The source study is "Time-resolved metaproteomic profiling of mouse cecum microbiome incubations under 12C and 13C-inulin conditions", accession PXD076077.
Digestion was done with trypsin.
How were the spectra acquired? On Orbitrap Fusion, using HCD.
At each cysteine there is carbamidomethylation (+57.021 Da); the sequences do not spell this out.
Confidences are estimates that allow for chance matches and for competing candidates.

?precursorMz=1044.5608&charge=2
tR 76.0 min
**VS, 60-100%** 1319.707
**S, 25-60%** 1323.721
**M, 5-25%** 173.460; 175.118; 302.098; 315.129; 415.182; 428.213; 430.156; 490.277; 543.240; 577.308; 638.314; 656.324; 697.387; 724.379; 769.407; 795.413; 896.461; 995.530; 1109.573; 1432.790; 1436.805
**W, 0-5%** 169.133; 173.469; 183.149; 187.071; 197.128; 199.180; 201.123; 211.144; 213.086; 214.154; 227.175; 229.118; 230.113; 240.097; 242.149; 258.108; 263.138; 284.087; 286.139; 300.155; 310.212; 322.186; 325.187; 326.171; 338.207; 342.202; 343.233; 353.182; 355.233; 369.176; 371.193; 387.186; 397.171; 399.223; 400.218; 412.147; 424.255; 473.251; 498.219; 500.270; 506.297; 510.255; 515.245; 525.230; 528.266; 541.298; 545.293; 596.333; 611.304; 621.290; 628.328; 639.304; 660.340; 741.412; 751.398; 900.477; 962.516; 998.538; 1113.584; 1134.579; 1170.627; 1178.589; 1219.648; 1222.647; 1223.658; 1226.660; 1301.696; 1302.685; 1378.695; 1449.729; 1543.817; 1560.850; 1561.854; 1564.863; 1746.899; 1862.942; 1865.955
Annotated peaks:
y1 +R: 175.118
y2 +F: 322.186
y4 +PA: 490.277
y5 +S: 577.308
y6 +F: 724.379
y7 +A: 795.413
y8 +T: 896.461
y9 +V: 995.530
y10 +N: 1109.573
y11 +I: 1222.647
y12 +P: 1319.707
y13 +L: 1432.790
y14 +Q: 1560.850
y16 +GE: 1746.899
b2 +IL: 227.175
b3 +D: 342.202
b4 +G: 399.223
b5 +E: 528.266
b6 +Q: 656.324
b7 +L: 769.407
y4-NH3: 473.251
y12-H2O: 1301.696
y12-NH3: 1302.685
y14-NH3: 1543.817
b5-H2O: 510.255
b6-H2O: 638.314
b7-H2O: 751.398
b9-NH3: 962.516
a2: 199.180
a5: 500.270
a6: 628.328
a7: 741.412
int LP-CO: 183.149
int GE: 187.071
int VT: 201.123
int LP: 211.144
int QL-CO: 214.154
int LD: 229.118
int EQ-CO: 230.113
int EQ-H2O: 240.097
int QL: 242.149
int EQ: 258.108
int DGE-H2O: 284.087
int LDG: 286.139
int DGE: 302.098
int GEQ: 315.129
int PIN: 325.187
int EQL-H2O: 353.182
int EQL: 371.193
int LDGE: 415.182
int PINV: 424.255
int GEQL: 428.213
int DGEQ: 430.156
y11 13C: 1223.658
y14 13C: 1561.854
Possible sequences:
- ILDGEQLPINVTAFSPAFR (0.99)
PTMs: none
Molecular formula: C96H150N24O28
Precursor mass error: +0.9 ppm
Matched intensity: 70%
Cleavages seen: 16 of 18
Observed mass: 2087.107 Da
Order not shown by the fragments: P16-A17